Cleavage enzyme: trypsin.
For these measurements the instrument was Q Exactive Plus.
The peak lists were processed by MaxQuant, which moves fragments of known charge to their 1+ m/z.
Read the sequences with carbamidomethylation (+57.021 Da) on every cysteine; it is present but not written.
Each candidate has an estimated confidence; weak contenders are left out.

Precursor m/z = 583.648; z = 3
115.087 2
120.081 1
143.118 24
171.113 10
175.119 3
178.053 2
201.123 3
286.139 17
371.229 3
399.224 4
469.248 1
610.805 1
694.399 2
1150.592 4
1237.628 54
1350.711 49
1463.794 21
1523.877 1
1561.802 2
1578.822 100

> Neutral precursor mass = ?
1747.922 Da, which is the difference m/z − 1.00728 multiplied by 3.

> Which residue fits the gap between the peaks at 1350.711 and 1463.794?
The peaks are 113.083 apart, matching leucine or isoleucine (L/I) with residue mass 113.084.

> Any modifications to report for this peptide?
No modification to report.

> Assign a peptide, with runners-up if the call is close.
AVDLISNVAGDRVTYR
Chance of being right: 99%
Alternatives: none found

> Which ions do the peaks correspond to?
143.118 a2, 171.113 b2, 175.119 y1, 201.123 IS internal, 286.139 b3, 371.229 a4, 399.224 b4, 469.248 y8++, 610.805 y11-NH3++, 694.399 y5, 1150.592 y10, 1237.628 y11, 1350.711 y12, 1463.794 y13, 1561.802 y14-NH3, 1578.822 y14

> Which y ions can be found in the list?
y1, y5, y8, y10, y11, y12, y13 and y14.

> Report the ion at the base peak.
The peak at m/z 1578.822 is y14: the last 14 residues (DLISNVAGDRVTYR), charge 1+.